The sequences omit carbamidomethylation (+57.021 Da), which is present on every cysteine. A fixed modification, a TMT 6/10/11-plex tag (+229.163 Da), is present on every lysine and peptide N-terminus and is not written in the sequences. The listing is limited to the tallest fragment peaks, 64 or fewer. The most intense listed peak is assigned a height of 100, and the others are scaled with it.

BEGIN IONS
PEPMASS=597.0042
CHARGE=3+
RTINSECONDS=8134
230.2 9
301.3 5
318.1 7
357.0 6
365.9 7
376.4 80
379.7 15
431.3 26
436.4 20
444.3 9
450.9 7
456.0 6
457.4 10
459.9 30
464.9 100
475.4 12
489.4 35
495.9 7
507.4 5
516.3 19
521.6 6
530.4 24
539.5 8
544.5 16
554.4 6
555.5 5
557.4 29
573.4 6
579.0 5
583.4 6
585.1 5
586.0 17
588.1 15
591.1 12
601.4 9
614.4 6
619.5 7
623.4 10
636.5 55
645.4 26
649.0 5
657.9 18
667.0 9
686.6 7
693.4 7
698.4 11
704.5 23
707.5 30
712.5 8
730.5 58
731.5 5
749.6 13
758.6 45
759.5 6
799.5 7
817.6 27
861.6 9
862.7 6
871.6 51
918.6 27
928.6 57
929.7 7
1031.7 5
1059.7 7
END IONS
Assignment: SDNVLLGMEGS[Dehydrated]VK
Assignment confidence: 75%
Next best: SDNVLLGME[Dehydrated]GSVK [10%]
Source protein: Serine/threonine-protein kinase PAK 2 (PAK2, Q13177); Location: 371-383; Protein's organism: Homo sapiens
Explained peaks (first sequence): y4^2 301.3 | y5^2 365.9 | y1 376.4 | y6^2 431.3 | b6^2 436.4 | y7-H2O^2 450.9 | b7-H2O^2 456.0 | y2-H2O 457.4 | y7^2 459.9 | b7^2 464.9 | y2 475.4 | y8-H2O^2 507.4 | y8^2 516.3 | b8-H2O^2 521.6 | b8^2 530.4 | y3 544.5 | y4-H2O 583.4 | b9-H2O^2 586.0 | precursor-H2O^3 591.1 | y4 601.4 | b10^2 623.4 | b4 645.4 | b11-H2O^2 649.0 | b11^2 657.9 | b12-H2O^2 698.4 | b12^2 707.5 | y5-H2O 712.5 | y5 730.5 | y5+i 731.5 | b5 758.6 | b5+i 759.5 | y6 861.6 | y6+i 862.7 | b6 871.6 | y7 918.6 | b7 928.6 | b7+i 929.7 | y8 1031.7 | b8 1059.7

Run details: Origin (species): Homo sapiens. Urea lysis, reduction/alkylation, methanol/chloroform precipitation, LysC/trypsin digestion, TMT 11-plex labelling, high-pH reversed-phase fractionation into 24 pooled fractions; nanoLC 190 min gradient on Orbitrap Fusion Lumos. Sample conditions: run type: fraction series; strain: Jurkat; material: cells; health: T-cell acute lymphoblastic leukemia cell line; time: 4 hours; tmt channels: vehicle (DMSO) x3, ALV1 1 µM, ALV2 1 µM; fraction: 20. Peptides were produced with trypsin as the protease. Tandem mass spectra were obtained on Orbitrap Fusion Lumos by means of CID fragmentation. Fragments were measured at unit resolution, so match them within 0.5 m/z.